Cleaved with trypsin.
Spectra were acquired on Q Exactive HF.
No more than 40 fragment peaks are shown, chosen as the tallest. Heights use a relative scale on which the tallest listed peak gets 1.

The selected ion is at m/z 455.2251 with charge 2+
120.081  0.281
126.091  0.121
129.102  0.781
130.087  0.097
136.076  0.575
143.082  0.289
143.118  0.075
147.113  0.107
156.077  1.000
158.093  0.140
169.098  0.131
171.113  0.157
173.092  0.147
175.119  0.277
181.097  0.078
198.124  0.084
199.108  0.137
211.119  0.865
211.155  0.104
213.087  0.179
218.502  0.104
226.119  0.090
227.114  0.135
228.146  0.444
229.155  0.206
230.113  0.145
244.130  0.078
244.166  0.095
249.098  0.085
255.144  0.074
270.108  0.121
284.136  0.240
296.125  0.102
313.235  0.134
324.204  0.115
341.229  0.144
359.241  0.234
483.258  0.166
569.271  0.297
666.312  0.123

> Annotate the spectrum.
156.08 y1 +H | 227.11 y2 +A | 284.14 y3 +G | 569.27 y6 +DGL | 143.08 b2 +AA | 244.13 b3 +T | 226.12 b3-H2O | 270.11 internal PDG

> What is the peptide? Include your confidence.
{"AATPDGLGAH": "99%"}

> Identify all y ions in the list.
y1, y2, y3 and y6.